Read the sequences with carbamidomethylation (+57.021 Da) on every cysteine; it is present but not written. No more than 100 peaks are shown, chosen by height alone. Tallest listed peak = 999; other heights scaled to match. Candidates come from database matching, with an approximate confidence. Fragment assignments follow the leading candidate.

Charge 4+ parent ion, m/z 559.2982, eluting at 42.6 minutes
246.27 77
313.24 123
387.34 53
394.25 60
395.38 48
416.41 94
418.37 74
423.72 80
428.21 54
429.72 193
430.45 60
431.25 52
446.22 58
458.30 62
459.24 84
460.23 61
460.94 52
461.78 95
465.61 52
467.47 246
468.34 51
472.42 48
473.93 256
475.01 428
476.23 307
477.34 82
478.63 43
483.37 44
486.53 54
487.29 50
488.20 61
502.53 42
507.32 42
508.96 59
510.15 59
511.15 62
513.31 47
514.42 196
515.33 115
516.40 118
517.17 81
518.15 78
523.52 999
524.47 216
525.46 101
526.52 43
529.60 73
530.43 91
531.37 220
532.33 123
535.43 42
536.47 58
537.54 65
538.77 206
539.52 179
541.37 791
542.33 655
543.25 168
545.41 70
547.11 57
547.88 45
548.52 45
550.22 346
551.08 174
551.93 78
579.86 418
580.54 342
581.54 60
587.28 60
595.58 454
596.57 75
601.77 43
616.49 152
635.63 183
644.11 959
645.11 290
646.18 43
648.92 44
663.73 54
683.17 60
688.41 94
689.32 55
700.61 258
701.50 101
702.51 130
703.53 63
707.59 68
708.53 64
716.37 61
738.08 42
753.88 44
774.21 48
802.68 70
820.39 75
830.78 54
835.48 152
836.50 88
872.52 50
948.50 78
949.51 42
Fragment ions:
- 246.27: y_2 +AR
- 416.41: y_8^2
- 473.93: y_9^2 +D
- 523.52: y_10^2 +V
- 579.86: y_11^2 +L
- 644.11: y_12^2 +Q
- 429.72: y_12^3
- 700.61: y_13^2 +L
- 467.47: y_13^3
- 541.37: b_5
- 688.41: b_6 +F
- 835.48: b_7 +F
- 948.50: b_8 +L
- 475.01: b_8^2
- 538.77: b_9^2 +Q
- 595.58: b_10^2 +L
- 702.51: b_12^2 +VD
- 459.24: y_4-NH3
- 689.32: b_6 M+1
- 836.50: b_7 M+1
- 949.51: b_8 M+1
Proposed peptide: KPVTDFFLQLVDAGKVDDAR
Probability: 99%
Modifications: none | Molecular formula: C101H160N26O31 | Matched intensity: 44% | Bond coverage: 9 of 19 | Protein match: Leucine-rich PPR motif-containing protein, mitochondrial (LRPPRC, P42704) | Location: 1252-1271 | Species: Homo sapiens | Observed mass: 2233.164 Da | Peptide ends: one end was not made by the enzyme | Order not shown by the fragments: K1-D5, A13-D18, A19-R20

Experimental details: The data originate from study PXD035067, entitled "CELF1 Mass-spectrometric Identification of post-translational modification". Organism of origin: Homo sapiens. Experimental condition: strain: MCF-10A; material: cells, GFP-CELF1 immunoprecipitate gel band; genotype: overexpression of GFP-tagged wild-type CELF1; extract: trypsin digest. Digestion was done with trypsin. MS/MS on Orbitrap Fusion Lumos, fragmentation by CID. MS2 resolution: low (0.5 m/z tolerance).